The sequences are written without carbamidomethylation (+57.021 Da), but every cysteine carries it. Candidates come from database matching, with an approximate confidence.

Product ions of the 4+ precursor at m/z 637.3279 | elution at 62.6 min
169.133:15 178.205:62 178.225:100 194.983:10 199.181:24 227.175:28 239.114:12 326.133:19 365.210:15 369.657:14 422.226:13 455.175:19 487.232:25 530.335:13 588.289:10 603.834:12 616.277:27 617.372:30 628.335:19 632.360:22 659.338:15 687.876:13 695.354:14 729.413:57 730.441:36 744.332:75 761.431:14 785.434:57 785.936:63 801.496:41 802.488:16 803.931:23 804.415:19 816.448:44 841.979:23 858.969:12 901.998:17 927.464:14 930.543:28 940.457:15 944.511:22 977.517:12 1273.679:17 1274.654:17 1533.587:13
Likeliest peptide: HTTFEQPVFSVSK(gg)QSPPISTSK
Certainty: 99%
Runners-up: n/a
PTMs: a diglycine remnant of ubiquitin on K13; Molecular formula: C113H176N30O37; Monoisotopic mass: 2545.2813 Da; Error: +0.5 ppm; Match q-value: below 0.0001; From protein: Dual specificity protein kinase TTK (TTK, P33981); Taxon: Homo sapiens; Observed mass: 2545.282 Da; Stretches of unproven order: H1-T2, T3-F4, P7-V8, F9-V11, S12-K13, P17-I18, S19-K22
Fragment annotation:
744.332	b6
729.413	y7
816.448	y8
616.277	b5
487.232	b4
803.931	y14++
944.511	y9
632.360	y6
628.335	y11-H2O++
901.998	y16++
1273.679	y11
365.210	y7++
940.457	b8
927.464	y9-NH3
422.226	y4
239.114	b2

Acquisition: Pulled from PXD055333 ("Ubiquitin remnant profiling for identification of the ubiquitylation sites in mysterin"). organism=Homo sapiens. Conditions of this sample: strain: HEK293T; material: cells; genotype: mysterin RING finger mutant (H4014N) overexpression; extract: K-ε-GG ubiquitin remnant peptide enrichment. The digestion used trypsin. Fragment spectra were generated by HCD and measured on Orbitrap Fusion Lumos.